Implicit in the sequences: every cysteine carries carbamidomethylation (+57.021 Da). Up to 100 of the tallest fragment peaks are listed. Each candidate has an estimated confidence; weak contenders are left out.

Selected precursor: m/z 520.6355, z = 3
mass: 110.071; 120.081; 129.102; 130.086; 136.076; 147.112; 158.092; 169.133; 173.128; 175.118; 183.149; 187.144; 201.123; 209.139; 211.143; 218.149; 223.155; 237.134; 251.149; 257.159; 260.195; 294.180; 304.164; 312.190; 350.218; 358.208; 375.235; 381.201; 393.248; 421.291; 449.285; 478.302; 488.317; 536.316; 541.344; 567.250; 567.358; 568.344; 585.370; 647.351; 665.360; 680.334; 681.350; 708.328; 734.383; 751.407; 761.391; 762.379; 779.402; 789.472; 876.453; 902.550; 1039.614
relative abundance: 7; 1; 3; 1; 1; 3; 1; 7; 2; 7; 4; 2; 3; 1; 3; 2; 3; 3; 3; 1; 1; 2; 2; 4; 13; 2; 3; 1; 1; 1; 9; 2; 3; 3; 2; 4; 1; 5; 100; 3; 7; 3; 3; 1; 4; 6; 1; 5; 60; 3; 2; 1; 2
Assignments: 110.071 H immonium, 158.092 y1-NH3, 173.128 internal-TV-CO, 175.118 y1, 183.149 internal-PL-CO, 201.123 internal-TV, 209.139 internal-HV-CO, 211.143 internal-PL, 223.155 internal-LH-CO, 237.134 internal-HV, 251.149 internal-LH, 257.159 y2-NH3, 294.180 internal-PVP, 312.190 internal-PLT, 350.218 b3, 358.208 y3-NH3, 375.235 y3, 381.201 b7-H2O++, 421.291 a4, 449.285 b4, 488.317 y4, 536.316 b5, 567.358 y5-H2O, 568.344 y5-NH3, 585.370 y5, 647.351 b6-H2O, 665.360 b6, 751.407 a7, 761.391 b7-H2O, 762.379 b7-NH3, 779.402 b7, 876.453 b8
Proposed sequence: VLHVSENPVPLTVR
Probability: 99%
Calculated monoisotopic mass: 1558.8831 Da | Intensity explained: 85% | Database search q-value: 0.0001 | Protein match: Leucine-rich repeat-containing protein 47 (LRRC47, Q8N1G4) | Precursor neutral mass: 1558.885 Da | Order taken from the database: V1-H3, T12-V13

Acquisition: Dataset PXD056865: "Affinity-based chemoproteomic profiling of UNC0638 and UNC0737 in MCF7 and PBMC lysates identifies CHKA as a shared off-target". Organism: Homo sapiens. Proteins were cut into peptides with trypsin. Measurements were performed with Q Exactive as the instrument. Note that fragments of known charge are reported as if singly charged.